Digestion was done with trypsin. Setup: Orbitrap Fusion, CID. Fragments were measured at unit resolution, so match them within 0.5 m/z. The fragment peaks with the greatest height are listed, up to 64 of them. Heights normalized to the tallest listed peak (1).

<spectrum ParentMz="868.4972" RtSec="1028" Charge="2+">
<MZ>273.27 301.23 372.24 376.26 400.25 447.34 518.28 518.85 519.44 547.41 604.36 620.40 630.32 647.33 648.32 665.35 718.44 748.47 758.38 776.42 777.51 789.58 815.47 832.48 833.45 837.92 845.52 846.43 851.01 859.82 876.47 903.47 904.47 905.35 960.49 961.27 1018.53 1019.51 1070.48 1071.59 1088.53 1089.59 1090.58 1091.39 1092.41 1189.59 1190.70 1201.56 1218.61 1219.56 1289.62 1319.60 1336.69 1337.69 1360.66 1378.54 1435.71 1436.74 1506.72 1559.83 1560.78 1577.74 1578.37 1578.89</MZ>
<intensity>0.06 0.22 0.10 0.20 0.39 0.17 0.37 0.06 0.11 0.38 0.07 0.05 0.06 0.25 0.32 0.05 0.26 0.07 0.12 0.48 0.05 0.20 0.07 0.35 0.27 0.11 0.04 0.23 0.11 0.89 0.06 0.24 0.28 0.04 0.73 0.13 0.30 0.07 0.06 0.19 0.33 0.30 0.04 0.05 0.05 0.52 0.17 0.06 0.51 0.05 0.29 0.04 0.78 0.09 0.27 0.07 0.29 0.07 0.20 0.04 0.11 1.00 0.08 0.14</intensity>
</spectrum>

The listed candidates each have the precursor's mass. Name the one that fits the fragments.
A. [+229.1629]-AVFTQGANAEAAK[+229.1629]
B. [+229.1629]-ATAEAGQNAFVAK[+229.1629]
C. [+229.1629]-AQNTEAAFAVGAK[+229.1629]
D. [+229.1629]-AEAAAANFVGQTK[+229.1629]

[+229.1629]-AVFTQGANAEAAK[+229.1629], labeled A. Matched b and y ions stand at 23 for A, 8 for B, 8 for C and 6 for D.

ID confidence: very high
Annotated peaks: 273.27 is a1, 301.23 is b1, 372.24 is a2, 376.26 is y1, 400.25 is b2, 447.34 is y2, 518.28 is y3, 547.41 is b3, 620.40 is a4, 647.33 is y4, 648.32 is b4, 718.44 is y5, 748.47 is a5, 758.38 is b5-18, 776.42 is b5, 777.51 is b5 isotope, 832.48 is y6, 833.45 is b6, 859.82 is prec-18^2, 876.47 is a7, 903.47 is y7, 904.47 is b7, 905.35 is b7 isotope, 960.49 is y8, 1018.53 is b8, 1019.51 is b8 isotope, 1070.48 is y9-18, 1071.59 is b9-18, 1088.53 is y9, 1089.59 is b9, 1090.58 is b9 isotope, 1189.59 is y10, 1190.70 is y10 isotope, 1201.56 is b10-17, 1218.61 is b10, 1219.56 is b10 isotope, 1289.62 is b11, 1319.60 is y11-17, 1336.69 is y11, 1337.69 is y11 isotope, 1360.66 is b12, 1435.71 is y12, 1436.74 is y12 isotope